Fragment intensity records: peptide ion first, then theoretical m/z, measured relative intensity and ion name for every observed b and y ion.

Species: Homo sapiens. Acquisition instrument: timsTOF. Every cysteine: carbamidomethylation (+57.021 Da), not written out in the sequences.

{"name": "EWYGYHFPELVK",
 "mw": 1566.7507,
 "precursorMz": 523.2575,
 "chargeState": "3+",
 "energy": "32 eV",
 "productMz": [359.265,435.248,488.308,516.779,545.290,585.361,626.822,719.861,732.429,869.488],
 "y": [44,67,93,74,43,100,64,46,35,62],
 "annotation": ["y3","y7++","y4","y8++","y9++","y5","y10++","y11++","y6","y7"]}

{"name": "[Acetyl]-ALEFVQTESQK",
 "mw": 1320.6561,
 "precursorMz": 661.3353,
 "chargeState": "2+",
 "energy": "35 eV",
 "productMz": [491.246,503.250,592.294,720.352,730.377,831.425,960.467],
 "y": [88,76,96,38,100,59,22],
 "annotation": ["y4","b4","y5","y6","b6","b7","b8"]}

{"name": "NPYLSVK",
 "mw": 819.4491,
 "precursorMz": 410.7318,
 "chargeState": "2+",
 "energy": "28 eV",
 "productMz": [246.181,333.213,375.166,446.297,488.250,609.361,706.413],
 "y": [46,46,30,38,26,100,43],
 "annotation": ["y2","y3","b3","y4","b4","y5","y6"]}

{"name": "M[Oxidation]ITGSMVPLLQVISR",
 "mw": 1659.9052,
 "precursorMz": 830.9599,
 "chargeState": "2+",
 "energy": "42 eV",
 "productMz": [362.174,474.303,506.228,602.362,736.337,925.583,946.474,1024.651,1155.692,1187.616,1242.724,1299.745,1400.793],
 "y": [55,32,29,57,26,100,21,61,31,48,10,29,19],
 "annotation": ["b3","y4","b5","y5","b7","y8","b9","y9","y10","b11","y11","y12","y13"]}

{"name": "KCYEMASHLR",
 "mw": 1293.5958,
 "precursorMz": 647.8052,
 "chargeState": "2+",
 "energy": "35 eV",
 "productMz": [289.133,452.196,512.294,581.239,583.331,712.279,714.372,783.316,843.414,1006.477,1007.407,1120.491,1166.508],
 "y": [17,27,35,47,70,18,100,15,69,34,4,29,28],
 "annotation": ["b2","b3","y4","b4","y5","b5","y6","b6","y7","y8","b8","b9","y9"]}

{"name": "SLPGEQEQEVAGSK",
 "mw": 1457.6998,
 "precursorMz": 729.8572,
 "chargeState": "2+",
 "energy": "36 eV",
 "productMz": [362.203,590.314,718.373,847.416,869.400,975.474,1104.517,1161.538,1258.591],
 "y": [54,47,9,100,58,100,72,55,81],
 "annotation": ["y4","y6","y7","y8","b8","y9","y10","y11","y12"]}

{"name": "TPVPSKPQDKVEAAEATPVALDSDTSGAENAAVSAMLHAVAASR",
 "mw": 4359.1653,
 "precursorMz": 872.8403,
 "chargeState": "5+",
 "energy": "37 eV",
 "productMz": [404.225,482.261,503.294,557.295,610.356,653.854,677.867,689.372,734.888,789.412,799.409,824.474,824.931,834.928,863.439,875.455,906.955,923.981,957.479,973.515,1009.034,1014.992,1026.551,1058.508,1065.576,1116.021,1123.089,1172.563],
 "y": [56,41,81,63,47,11,65,99,81,70,67,61,50,73,87,73,70,85,54,88,20,91,71,50,31,74,100,89],
 "annotation": ["y4","b5","y5","y11++","b6","b12++","y14++","b13++","y15++","b15++","y16++","y8","b16++","y17++","y18++","b17++","y19++","b18++","y20++","b19++","b20++","y21++","y10","y22++","b21++","y23++","b22++","y24++"]}

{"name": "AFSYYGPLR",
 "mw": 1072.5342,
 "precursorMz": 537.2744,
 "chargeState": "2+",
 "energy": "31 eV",
 "productMz": [219.113,288.203,306.145,385.256,442.277,605.341,768.404,855.436,1002.504],
 "y": [16,7,5,6,43,100,27,98,5],
 "annotation": ["b2","y2","b3","y3","y4","y5","y6","y7","y8"]}